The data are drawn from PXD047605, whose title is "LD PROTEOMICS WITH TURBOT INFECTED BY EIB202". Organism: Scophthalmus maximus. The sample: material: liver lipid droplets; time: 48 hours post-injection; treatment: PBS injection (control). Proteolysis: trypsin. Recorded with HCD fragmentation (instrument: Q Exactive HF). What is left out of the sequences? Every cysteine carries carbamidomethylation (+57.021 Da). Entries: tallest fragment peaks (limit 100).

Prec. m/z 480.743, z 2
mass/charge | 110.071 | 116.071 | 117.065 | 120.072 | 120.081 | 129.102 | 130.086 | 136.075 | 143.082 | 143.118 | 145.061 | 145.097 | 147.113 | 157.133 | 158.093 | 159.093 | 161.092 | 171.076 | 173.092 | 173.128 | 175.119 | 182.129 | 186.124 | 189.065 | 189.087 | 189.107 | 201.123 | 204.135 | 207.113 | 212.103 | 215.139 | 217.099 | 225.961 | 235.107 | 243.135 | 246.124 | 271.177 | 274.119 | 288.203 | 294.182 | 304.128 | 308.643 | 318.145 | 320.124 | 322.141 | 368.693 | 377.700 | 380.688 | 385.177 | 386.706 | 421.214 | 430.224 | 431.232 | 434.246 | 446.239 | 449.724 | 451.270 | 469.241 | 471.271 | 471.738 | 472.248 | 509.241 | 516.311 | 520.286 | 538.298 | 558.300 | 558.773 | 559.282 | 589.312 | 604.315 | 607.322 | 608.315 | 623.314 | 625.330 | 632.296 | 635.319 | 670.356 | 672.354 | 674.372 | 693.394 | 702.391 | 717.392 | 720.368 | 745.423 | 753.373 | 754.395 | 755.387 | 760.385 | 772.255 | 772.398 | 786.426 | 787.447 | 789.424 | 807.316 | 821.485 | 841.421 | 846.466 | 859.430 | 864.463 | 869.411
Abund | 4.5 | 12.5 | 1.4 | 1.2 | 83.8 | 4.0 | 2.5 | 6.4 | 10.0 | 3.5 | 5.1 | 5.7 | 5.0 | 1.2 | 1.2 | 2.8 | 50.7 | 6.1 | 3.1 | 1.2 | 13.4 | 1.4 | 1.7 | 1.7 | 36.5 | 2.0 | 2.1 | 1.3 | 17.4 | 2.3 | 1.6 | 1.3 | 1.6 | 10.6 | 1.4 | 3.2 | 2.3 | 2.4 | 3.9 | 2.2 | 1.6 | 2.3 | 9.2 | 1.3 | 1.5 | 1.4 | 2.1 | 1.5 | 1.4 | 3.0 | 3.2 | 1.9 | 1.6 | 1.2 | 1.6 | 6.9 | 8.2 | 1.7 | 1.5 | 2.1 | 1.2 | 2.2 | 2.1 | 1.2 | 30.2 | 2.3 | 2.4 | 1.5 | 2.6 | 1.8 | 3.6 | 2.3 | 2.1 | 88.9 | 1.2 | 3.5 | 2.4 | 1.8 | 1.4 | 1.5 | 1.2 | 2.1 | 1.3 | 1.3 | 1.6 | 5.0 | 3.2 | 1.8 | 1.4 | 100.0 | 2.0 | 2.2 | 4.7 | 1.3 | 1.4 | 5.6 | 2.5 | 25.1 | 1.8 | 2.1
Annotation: 175.119 is y1, 288.203 is y2, 451.270 is y3, 538.298 is y4, 625.330 is y5, 772.398 is y6, 386.706 is y6 2+, 859.430 is y7, 430.224 is y7 2+, 189.087 is b2, 158.093 is y1-NH3, 271.177 is y2-NH3, 520.286 is y4-H2O, 607.322 is y5-H2O, 754.395 is y6-H2O, 377.700 is y6-H2O 2+, 841.421 is y7-H2O, 421.214 is y7-H2O 2+, 171.076 is b2-H2O, 318.145 is b3-H2O, 161.092 is a2, 471.738 is precursor-H2O 2+, 207.113 is int(SF-CO), 217.099 is int(SF-H2O), 235.107 is int(SF), 304.128 is int(SFS-H2O), 322.141 is int(SFS), 120.081 is immonium F, 136.075 is immonium Y
Call: TSFSSYIR 0.99
Modified residues: none
Formula: C43H65N11O14
Monoisotopic mass: 959.4712 Da
Matched intensity: 75%
Backbone bonds with an ion: 7 of 7
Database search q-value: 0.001